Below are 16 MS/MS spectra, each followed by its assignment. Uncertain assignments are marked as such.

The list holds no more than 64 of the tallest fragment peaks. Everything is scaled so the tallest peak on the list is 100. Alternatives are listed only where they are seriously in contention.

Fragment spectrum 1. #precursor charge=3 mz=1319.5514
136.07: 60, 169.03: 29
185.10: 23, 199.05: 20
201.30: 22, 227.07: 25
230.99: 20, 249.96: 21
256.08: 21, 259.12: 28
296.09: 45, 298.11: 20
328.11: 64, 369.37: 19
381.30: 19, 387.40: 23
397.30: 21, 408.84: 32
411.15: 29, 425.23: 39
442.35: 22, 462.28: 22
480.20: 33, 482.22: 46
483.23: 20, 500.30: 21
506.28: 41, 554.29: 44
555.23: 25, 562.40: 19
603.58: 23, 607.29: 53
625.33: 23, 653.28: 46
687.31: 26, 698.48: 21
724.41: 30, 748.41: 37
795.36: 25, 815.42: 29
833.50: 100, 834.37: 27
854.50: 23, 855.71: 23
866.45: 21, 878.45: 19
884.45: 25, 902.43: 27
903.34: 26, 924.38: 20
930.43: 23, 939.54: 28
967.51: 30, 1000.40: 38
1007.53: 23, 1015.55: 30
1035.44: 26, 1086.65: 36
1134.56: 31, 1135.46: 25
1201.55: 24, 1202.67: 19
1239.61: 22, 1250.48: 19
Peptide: no confident match

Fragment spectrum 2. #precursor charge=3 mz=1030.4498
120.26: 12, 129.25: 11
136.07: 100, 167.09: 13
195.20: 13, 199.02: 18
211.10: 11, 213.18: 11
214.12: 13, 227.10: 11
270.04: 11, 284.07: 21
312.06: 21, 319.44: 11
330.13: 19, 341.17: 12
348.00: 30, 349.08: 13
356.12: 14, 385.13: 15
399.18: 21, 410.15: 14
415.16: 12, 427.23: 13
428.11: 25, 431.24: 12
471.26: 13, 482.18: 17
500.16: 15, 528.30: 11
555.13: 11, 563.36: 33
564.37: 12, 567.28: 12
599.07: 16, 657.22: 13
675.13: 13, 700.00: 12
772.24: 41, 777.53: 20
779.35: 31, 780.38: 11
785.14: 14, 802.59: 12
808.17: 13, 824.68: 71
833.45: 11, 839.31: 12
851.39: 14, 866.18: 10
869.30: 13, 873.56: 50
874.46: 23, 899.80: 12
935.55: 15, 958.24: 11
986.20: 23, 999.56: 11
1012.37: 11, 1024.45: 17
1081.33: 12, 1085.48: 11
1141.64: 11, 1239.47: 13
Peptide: no reliable match

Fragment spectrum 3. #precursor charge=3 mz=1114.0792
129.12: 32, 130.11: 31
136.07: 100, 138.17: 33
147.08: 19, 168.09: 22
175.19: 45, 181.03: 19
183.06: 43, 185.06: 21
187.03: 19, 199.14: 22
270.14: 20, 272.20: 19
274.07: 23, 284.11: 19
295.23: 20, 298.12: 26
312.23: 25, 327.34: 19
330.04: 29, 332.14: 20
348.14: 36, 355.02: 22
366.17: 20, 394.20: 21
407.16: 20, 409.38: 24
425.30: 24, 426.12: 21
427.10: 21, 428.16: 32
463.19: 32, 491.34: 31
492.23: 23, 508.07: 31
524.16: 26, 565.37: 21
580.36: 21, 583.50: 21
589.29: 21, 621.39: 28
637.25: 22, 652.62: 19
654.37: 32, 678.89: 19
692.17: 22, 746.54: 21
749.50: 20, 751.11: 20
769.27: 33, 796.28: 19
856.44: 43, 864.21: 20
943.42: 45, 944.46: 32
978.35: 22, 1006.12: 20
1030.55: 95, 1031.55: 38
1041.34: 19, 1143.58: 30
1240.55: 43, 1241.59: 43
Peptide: ES(+79.97)HAAS(+79.97)NDS(+79.97)DSELEDASDPLSSSDASALHR (speculative, 20%) / ES(+79.97)HAASNDS(+79.97)DSELEDAS(+79.97)DPLSSSDASALHR (speculative, 15%) / ES(+79.97)HAASNDS(+79.97)DS(+79.97)ELEDASDPLSSSDASALHR (speculative, 15%) / ES(+79.97)HAAS(+79.97)NDSDS(+79.97)ELEDASDPLSSSDASALHR (speculative, 15%) / none of these (speculative, 35%)
Same sequence; the site is what is uncertain.
Labelled peaks (first sequence):
| m/z | ion |
|---|---|
| 175.19 | y1 |
| 312.23 | y2 |
| 425.30 | y3 |
| 654.37 | y6 |
| 769.27 | y7 |
| 856.44 | y8 |
| 943.42 | y9 |
| 1030.55 | y10 |
| 1143.58 | y11 |
| 1240.55 | y12 |
| 565.37 | y5-H2O |
| 199.14 | b2-H3PO4 |
| 407.16 | b4-H3PO4 |
| 1041.34 | b9-H3PO4 |
| 944.46 | y9 iso1 |
| 1031.55 | y10 iso1 |

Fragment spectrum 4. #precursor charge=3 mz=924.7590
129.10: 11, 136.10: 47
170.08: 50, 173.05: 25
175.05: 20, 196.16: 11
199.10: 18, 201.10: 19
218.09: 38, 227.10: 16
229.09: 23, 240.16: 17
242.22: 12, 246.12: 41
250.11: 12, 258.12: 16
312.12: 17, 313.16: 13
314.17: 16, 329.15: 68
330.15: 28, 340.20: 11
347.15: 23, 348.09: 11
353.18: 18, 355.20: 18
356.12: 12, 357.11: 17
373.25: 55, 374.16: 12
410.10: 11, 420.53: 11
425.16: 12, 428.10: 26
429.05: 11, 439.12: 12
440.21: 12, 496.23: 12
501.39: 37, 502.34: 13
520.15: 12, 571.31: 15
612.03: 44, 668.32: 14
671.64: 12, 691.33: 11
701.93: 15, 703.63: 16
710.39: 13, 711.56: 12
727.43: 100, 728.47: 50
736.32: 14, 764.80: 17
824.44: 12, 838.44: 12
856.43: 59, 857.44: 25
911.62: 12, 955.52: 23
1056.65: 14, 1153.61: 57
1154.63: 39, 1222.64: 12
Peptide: NMTVEQLLTGS(+79.97)PTS(+79.97)PTVEPEKPTR (fair, 70%) / NMTVEQLLT(+79.97)GSPTS(+79.97)PTVEPEKPTR (speculative, 10%) / NMTVEQLLTGSPT(+79.97)S(+79.97)PTVEPEKPTR (speculative, 10%)
Same sequence; the site is what is uncertain.
Labelled peaks (first sequence):
| m/z | ion |
|---|---|
| 175.05 | y1 |
| 373.25 | y3 |
| 501.39 | y4 |
| 727.43 | y6 |
| 856.43 | y7 |
| 955.52 | y8 |
| 1056.65 | y9 |
| 1153.61 | y10 |
| 246.12 | b2 |
| 347.15 | b3 |
| 258.12 | y2-H2O |
| 355.20 | y3-H2O |
| 710.39 | y6-NH3 |
| 838.44 | y7-H2O |
| 1222.64 | y11-H3PO4 |
| 612.03 | y11-H3PO4²⁺ |
| 229.09 | b2-NH3 |
| 329.15 | b3-H2O |
| 218.09 | a2 |
| 374.16 | y3 iso1 |
| 502.34 | y4 iso1 |
| 728.47 | y6 iso1 |
| 857.44 | y7 iso1 |
| 1154.63 | y10 iso1 |

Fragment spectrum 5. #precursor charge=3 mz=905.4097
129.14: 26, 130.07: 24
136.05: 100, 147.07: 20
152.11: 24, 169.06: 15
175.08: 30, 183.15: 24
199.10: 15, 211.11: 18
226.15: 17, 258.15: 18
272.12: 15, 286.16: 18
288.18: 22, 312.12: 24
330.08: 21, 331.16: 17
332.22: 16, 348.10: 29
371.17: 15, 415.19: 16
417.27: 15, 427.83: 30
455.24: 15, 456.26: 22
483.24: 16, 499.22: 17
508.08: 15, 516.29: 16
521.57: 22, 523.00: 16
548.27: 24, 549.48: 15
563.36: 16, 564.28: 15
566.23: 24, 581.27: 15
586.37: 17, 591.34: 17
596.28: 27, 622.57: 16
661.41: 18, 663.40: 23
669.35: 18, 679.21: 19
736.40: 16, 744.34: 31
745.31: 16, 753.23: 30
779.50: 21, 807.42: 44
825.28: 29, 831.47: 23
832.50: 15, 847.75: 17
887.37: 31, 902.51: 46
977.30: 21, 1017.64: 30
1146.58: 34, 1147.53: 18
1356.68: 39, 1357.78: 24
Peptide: ERS(+79.97)KTPPSNLS(+79.97)PIEDASPTEELR with an M+1 precursor (speculative, 30%) / ERSKT(+79.97)PPSNLS(+79.97)PIEDASPTEELR with an M+1 precursor (speculative, 30%) / ERS(+79.97)KT(+79.97)PPSNLSPIEDASPTEELR with an M+1 precursor (speculative, 25%) / ERS(+79.97)KTPPS(+79.97)NLSPIEDASPTEELR with an M+1 precursor (speculative, 5%)
Same sequence; the site is what is uncertain.
Labelled peaks (first sequence):
| m/z | ion |
|---|---|
| 175.08 | y1 |
| 288.18 | y2 |
| 417.27 | y3 |
| 744.34 | y6 |
| 831.47 | y7 |
| 902.51 | y8 |
| 1017.64 | y9 |
| 1146.58 | y10 |
| 1356.68 | y12 |
| 286.16 | b2 |
| 581.27 | b4 |
| 779.50 | b6 |
| 483.24 | b4-H3PO4 |
| 563.36 | b4-H2O |
| 258.15 | a2 |
| 745.31 | y6 iso1 |
| 832.50 | y7 iso1 |
| 1147.53 | y10 iso1 |
| 1357.78 | y12 iso1 |

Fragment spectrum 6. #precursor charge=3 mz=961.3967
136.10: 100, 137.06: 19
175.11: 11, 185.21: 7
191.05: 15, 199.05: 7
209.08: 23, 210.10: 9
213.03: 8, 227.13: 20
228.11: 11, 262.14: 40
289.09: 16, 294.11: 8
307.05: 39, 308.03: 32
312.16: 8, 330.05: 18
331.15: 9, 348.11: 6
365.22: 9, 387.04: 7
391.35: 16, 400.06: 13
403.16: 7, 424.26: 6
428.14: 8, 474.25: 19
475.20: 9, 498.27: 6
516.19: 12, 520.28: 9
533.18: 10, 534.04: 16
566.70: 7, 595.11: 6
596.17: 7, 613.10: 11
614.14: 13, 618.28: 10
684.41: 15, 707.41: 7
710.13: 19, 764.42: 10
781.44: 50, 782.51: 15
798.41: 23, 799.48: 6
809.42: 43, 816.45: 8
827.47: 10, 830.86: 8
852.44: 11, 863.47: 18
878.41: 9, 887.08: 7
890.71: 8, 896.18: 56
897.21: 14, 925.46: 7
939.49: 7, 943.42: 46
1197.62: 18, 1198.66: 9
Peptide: no peptide assigned

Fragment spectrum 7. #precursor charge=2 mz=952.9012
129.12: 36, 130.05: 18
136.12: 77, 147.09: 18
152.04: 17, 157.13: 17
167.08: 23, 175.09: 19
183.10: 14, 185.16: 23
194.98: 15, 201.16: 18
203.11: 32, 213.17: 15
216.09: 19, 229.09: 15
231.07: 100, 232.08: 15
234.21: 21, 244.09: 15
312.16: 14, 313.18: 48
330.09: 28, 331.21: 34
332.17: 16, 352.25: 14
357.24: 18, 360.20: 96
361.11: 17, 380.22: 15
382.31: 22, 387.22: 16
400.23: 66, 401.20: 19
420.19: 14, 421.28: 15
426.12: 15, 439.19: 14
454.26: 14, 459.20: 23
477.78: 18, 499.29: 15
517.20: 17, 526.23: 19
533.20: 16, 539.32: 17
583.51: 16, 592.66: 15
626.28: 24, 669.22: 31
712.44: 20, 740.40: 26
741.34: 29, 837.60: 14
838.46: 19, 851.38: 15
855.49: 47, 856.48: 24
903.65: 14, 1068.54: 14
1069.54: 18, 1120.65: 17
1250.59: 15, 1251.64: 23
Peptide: TEEVLS(+79.97)PDGSPSKS(+79.97)PSK (good, 85%) / TEEVLS(+79.97)PDGSPS(+79.97)KSPSK (speculative, 5%) / TEEVLS(+79.97)PDGS(+79.97)PSKSPSK (speculative, 5%)
Same sequence; the site is what is uncertain.
Labelled peaks (first sequence):
| m/z | ion |
|---|---|
| 147.09 | y1 |
| 234.21 | y2 |
| 331.21 | y3 |
| 626.28 | y5 |
| 477.78 | y9²⁺ |
| 1069.54 | y10 |
| 231.07 | b2 |
| 360.20 | b3 |
| 459.20 | b4 |
| 129.12 | y1-H2O |
| 216.09 | y2-H2O |
| 313.18 | y3-H2O |
| 400.23 | y4-H3PO4 |
| 712.44 | y7-H3PO4 |
| 1068.54 | y11-H3PO4 |
| 213.17 | b2-H2O |
| 203.11 | a2 |
| 361.11 | b3 iso1 |
| 401.20 | y4-H3PO4 iso1 |

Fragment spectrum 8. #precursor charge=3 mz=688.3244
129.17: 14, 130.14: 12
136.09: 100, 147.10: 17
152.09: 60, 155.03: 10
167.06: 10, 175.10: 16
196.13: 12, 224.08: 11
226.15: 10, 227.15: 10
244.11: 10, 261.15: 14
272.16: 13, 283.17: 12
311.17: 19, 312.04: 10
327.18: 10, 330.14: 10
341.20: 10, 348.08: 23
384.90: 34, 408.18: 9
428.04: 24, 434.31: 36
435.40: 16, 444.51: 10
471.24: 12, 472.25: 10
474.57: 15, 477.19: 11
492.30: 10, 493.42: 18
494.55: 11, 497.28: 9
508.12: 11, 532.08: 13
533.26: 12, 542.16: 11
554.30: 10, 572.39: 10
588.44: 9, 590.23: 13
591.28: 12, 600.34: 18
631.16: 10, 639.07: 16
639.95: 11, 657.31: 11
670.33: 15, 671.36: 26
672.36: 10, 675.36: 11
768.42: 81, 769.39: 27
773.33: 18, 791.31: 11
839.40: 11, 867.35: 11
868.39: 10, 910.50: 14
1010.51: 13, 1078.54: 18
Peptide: GPS(+79.97)PSSPTPPPAAAPAEQAPR (tentative, 50%) / GPSPSS(+79.97)PTPPPAAAPAEQAPR (speculative, 25%) / GPSPSSPT(+79.97)PPPAAAPAEQAPR (speculative, 10%) / GPSPS(+79.97)SPTPPPAAAPAEQAPR (speculative, 10%)
Same sequence; the site is what is uncertain.
Labelled peaks (first sequence):
| m/z | ion |
|---|---|
| 175.10 | y1 |
| 272.16 | y2 |
| 471.24 | y4 |
| 600.34 | y5 |
| 671.36 | y6 |
| 768.42 | y7 |
| 384.90 | y7²⁺ |
| 839.40 | y8 |
| 910.50 | y9 |
| 1078.54 | y11 |
| 588.44 | y12²⁺ |
| 155.03 | b2 |
| 791.31 | b8 |
| 493.42 | b10²⁺ |
| 224.08 | b3-H3PO4 |
| 408.18 | b5-H3PO4 |
| 773.33 | b8-H2O |
| 672.36 | y6 iso1 |
| 769.39 | y7 iso1 |

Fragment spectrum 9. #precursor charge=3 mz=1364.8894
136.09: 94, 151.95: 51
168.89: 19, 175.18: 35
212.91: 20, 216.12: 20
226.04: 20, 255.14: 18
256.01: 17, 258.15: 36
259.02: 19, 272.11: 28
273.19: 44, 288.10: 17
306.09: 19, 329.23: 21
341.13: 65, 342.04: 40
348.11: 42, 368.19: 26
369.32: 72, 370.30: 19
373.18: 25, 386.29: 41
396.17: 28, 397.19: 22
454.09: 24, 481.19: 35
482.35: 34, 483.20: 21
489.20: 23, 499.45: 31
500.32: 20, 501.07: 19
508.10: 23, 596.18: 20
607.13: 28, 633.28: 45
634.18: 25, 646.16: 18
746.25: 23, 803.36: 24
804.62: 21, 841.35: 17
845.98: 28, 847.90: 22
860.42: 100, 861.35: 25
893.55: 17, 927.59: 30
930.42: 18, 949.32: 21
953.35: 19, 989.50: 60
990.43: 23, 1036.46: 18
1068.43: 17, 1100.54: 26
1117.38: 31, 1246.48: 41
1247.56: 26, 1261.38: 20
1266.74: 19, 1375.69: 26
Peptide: unknown

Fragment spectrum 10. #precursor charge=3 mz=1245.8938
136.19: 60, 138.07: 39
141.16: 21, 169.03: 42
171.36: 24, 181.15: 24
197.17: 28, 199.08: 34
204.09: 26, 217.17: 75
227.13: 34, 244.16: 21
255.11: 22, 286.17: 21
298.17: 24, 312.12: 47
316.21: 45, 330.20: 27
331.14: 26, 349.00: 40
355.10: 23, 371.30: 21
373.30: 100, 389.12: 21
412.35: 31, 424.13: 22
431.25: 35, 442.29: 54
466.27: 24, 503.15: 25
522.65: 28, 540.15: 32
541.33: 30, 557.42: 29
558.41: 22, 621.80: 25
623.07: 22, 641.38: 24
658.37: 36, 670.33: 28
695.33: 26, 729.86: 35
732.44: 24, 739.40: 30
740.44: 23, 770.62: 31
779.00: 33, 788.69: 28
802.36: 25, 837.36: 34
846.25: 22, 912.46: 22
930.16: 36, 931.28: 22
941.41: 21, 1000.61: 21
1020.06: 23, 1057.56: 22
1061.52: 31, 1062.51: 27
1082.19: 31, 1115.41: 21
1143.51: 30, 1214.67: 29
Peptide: no peptide assigned

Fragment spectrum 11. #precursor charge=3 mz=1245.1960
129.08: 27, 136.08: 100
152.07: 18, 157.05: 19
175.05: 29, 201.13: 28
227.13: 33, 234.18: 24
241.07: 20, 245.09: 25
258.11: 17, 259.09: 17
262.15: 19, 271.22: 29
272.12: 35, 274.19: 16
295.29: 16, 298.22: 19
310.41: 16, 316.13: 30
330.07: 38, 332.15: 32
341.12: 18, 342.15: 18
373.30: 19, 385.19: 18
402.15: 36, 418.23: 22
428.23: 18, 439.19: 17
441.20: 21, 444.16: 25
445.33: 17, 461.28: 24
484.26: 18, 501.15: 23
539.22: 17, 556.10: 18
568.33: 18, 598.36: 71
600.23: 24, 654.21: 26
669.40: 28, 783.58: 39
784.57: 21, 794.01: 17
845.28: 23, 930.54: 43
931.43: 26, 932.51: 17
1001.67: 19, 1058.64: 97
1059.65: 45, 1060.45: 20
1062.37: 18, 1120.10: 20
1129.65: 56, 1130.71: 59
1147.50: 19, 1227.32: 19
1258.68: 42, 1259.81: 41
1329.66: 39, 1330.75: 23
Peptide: none found

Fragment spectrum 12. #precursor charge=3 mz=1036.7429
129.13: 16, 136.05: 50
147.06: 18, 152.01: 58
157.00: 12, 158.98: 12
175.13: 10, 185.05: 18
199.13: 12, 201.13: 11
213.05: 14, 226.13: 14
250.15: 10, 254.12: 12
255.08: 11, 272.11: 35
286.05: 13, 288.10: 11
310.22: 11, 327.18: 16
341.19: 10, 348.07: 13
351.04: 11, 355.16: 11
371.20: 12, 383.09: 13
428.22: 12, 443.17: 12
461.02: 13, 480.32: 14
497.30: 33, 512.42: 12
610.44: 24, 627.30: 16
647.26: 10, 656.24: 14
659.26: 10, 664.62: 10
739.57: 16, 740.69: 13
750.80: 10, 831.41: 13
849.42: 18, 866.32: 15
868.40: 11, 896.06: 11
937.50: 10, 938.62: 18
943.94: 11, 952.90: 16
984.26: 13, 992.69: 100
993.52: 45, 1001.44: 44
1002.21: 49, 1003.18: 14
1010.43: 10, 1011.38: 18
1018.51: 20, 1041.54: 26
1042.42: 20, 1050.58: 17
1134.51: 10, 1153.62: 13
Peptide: VS(+79.97)DSES(+79.97)EDPPRPQASDSES(+79.97)EELPKPR (speculative, 25%) / VSDS(+79.97)ES(+79.97)EDPPRPQASDSES(+79.97)EELPKPR (speculative, 20%) / VS(+79.97)DS(+79.97)ESEDPPRPQASDSES(+79.97)EELPKPR (speculative, 10%) / VS(+79.97)DSES(+79.97)EDPPRPQASDS(+79.97)ESEELPKPR (speculative, 5%) / none of these (tentative, 40%)
Same sequence; the site is what is uncertain.
Labelled peaks (first sequence):
| m/z | ion |
|---|---|
| 175.13 | y1 |
| 272.11 | y2 |
| 497.30 | y4 |
| 610.44 | y5 |
| 739.57 | y6 |
| 868.40 | y7 |
| 1002.21 | y17²⁺ |
| 1050.58 | y18²⁺ |
| 254.12 | y2-H2O |
| 480.32 | y4-NH3 |
| 937.50 | y8-H3PO4 |
| 1018.51 | y8-NH3 |
| 1153.62 | y10-H3PO4 |
| 371.20 | b4-H3PO4 |

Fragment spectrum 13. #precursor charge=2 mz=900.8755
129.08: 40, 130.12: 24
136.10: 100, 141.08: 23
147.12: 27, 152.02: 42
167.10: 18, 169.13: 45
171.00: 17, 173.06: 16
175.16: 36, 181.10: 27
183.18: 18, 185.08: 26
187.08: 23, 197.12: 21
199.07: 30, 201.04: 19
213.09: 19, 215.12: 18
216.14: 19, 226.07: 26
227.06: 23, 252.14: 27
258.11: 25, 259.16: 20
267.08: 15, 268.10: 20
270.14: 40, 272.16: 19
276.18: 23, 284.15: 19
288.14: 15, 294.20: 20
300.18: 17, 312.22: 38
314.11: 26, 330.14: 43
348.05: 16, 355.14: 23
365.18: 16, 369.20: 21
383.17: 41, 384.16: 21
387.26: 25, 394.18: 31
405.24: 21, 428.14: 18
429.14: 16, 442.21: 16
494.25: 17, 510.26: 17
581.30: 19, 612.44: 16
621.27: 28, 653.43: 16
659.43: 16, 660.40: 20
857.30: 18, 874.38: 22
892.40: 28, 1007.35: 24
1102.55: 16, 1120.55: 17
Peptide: APTLAELDSS(+79.97)DSEEEK (tentative, 50%) / APTLAELDS(+79.97)SDSEEEK (tentative, 45%) / APTLAELDSSDS(+79.97)EEEK (speculative, 5%)
Same sequence; the site is what is uncertain.
Labelled peaks (first sequence):
| m/z | ion |
|---|---|
| 147.12 | y1 |
| 276.18 | y2 |
| 405.24 | y3 |
| 621.27 | y5 |
| 169.13 | b2 |
| 270.14 | b3 |
| 383.17 | b4 |
| 129.08 | y1-H2O |
| 258.11 | y2-H2O |
| 1007.35 | y9-H3PO4 |
| 1120.55 | y10-H3PO4 |
| 252.14 | b3-H2O |
| 365.18 | b4-H2O |
| 141.08 | a2 |
| 355.14 | a4 |

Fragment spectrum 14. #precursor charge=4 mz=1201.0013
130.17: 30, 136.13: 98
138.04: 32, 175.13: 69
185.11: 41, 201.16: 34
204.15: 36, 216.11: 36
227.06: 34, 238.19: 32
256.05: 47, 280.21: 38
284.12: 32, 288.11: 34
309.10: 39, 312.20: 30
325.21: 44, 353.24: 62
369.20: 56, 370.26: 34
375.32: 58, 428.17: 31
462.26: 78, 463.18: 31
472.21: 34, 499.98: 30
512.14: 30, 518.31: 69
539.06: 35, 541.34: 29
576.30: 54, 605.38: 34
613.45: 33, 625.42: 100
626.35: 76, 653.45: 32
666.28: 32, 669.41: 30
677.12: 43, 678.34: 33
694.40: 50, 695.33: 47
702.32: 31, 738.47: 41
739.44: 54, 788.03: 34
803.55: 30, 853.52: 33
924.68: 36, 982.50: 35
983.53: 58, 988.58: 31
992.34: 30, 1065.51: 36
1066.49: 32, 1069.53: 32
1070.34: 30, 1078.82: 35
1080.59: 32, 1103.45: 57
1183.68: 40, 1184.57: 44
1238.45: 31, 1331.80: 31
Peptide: no reliable match

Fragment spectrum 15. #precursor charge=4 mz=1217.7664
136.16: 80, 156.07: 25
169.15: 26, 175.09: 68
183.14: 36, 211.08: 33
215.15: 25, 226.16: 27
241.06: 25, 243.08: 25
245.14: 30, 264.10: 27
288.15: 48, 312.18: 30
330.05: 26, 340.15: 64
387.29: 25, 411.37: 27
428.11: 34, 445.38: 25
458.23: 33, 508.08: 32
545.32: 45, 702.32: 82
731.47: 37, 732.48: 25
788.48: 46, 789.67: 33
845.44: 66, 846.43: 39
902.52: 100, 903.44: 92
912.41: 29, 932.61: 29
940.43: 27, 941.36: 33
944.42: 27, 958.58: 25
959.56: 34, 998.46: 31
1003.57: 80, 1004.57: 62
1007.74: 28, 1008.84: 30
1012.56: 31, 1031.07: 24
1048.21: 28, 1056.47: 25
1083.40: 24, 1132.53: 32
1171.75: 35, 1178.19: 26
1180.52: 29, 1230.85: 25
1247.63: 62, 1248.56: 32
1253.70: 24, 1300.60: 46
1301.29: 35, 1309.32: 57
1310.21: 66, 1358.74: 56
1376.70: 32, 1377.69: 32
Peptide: unassigned

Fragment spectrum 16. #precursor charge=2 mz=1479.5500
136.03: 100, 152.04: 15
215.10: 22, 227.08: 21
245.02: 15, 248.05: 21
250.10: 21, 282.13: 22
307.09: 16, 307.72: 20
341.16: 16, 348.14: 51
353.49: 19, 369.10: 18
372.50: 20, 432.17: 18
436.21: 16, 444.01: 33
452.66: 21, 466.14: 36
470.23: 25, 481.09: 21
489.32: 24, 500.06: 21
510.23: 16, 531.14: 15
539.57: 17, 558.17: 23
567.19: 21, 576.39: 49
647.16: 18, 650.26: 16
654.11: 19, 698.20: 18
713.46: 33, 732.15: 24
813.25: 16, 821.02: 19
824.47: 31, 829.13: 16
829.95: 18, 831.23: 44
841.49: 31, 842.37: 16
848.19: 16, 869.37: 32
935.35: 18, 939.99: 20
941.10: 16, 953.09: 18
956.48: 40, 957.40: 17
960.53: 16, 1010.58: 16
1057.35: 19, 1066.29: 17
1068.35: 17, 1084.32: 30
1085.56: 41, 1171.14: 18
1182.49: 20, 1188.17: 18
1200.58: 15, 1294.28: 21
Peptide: no confident match

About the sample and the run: The sample originates from Mus musculus. The peptides were measured on Orbitrap Fusion Lumos. Fragment masses are of low resolution, good to about 0.5 m/z.